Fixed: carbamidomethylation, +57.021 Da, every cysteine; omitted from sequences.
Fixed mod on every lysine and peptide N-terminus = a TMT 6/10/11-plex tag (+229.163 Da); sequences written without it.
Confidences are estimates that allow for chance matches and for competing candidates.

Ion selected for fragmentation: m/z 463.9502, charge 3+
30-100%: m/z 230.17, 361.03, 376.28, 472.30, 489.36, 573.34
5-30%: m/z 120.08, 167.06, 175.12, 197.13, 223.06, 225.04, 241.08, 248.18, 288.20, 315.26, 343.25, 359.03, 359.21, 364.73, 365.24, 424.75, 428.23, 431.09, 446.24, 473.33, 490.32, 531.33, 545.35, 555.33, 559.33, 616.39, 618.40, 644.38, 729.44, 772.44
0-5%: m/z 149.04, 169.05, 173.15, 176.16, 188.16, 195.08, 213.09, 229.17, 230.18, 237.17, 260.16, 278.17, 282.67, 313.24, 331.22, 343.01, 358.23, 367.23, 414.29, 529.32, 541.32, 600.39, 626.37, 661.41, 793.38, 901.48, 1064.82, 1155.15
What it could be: {"IETAQELK": 0.99}
Matched intensity: 57%
Bonds covered: 7 of 7
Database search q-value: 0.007
Precursor neutral mass: 1388.829 Da
Order not shown by the fragments: none
Marked peaks:
| m/z | ion |
|---|---|
| 230.17 | tag ion |
| 315.26 | a1+ |
| 343.25 | b1+ |
| 364.73 | y4-H2O++ |
| 376.28 | y1+ |
| 472.30 | b2+ |
| 489.36 | y2+ |
| 545.35 | a3+ |
| 555.33 | b3-H2O+ |
| 573.34 | b3+ |
| 600.39 | y3-H2O+ |
| 616.39 | a4+ |
| 618.40 | y3+ |
| 626.37 | b4-H2O+ |
| 644.38 | b4+ |
| 729.44 | y4-NH3+ |
| 772.44 | b5+ |
| 901.48 | b6+ |

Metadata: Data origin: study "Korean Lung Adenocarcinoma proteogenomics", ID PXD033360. Sample organism: Homo sapiens. Recorded for this sample: material: lung tissue; clinical group: never-smoker lung adenocarcinoma without EGFR or ALK alteration; extract: tryptic peptides, high-pH reversed-phase fraction, global proteome; fraction: 13. Proteins were subjected to digestion with trypsin. MS2 spectra: HCD, acquired on Q Exactive.